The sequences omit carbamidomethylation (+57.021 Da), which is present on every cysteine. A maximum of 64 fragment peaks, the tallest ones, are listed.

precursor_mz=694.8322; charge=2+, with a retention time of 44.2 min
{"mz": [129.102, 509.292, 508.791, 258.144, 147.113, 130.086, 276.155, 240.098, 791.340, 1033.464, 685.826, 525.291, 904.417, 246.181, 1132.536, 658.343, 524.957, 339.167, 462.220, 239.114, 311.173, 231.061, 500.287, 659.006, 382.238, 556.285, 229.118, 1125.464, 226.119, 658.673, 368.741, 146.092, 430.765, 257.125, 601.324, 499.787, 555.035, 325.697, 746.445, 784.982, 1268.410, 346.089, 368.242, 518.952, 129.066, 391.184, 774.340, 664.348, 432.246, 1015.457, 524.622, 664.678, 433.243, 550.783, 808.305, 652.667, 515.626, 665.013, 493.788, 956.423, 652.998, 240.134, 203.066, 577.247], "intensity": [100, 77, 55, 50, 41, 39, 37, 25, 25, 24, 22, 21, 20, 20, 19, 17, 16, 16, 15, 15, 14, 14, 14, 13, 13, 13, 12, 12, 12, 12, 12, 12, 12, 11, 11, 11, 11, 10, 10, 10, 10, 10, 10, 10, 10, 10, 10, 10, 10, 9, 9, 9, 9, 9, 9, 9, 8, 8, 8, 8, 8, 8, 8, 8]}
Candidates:
1) QQVEIDEDADVK	near certain
PTMs: none
Formula: C57H93N15O25
Calculated monoisotopic mass: 1387.6467 Da
Matched intensity: 37%
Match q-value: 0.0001
From protein: Ubiquilin-4 (LOC113503585, A0A7E5WL69)
Location: 22-33
Observed mass: 1387.650 Da
Stretches of unproven order: D6-D8, A9-D10
Fragment matches: 147.113 = y1, 246.181 = y2, 432.246 = y4, 791.340 = y7, 904.417 = y8, 1033.464 = y9, 1132.536 = y10, 257.125 = b2, 129.102 = y1-H2O, 130.086 = y1-NH3, 1015.457 = y9-H2O, 239.114 = b2-H2O, 240.098 = b2-NH3, 339.167 = b3-NH3, 1125.464 = b10-H2O, 685.826 = parent-H2O^2

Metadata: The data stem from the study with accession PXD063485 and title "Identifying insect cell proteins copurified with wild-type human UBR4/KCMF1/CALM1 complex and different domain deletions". Taxonomy: Trichoplusia ni. The sample was digested using trypsin. Fragment spectra were generated by HCD and measured on Orbitrap Exploris 480.